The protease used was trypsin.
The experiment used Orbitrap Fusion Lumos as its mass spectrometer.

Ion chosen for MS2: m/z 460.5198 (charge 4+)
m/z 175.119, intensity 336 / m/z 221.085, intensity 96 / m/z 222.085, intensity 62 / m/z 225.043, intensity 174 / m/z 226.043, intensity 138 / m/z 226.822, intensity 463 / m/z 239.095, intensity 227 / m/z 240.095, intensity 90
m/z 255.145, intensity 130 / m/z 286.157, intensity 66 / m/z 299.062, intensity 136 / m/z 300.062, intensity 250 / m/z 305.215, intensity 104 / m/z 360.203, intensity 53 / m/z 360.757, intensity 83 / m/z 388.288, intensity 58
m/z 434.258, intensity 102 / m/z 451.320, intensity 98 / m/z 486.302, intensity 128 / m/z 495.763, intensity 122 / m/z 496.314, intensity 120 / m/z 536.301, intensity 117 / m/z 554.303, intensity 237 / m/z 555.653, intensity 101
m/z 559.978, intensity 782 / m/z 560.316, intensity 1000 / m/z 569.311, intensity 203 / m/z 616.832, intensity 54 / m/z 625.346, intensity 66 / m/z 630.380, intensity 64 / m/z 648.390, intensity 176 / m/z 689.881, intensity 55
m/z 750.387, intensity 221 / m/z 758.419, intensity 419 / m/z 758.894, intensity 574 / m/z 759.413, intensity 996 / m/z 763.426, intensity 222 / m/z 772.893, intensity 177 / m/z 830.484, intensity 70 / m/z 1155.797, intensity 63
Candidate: (+304.21)-REQ(+0.98)EAAELK(+304.21)R [85%]
Elemental formula: C66[13C]14H137N19[15N]4O25 | Error: -0.3 ppm | Explained intensity: 12% | Bonds covered: 7 of 9 | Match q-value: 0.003 | Precursor neutral mass: 1838.050 Da
Identified fragments: 175.119 [y1], 360.757 [y3(2+)], 496.314 [y6(2+)], 689.881 [y9(2+)], 360.203 [b3(2+)], 495.763 [b6(2+)], 616.832 [b8(2+)], 555.653 [b9(3+)], 305.215 [tag ion]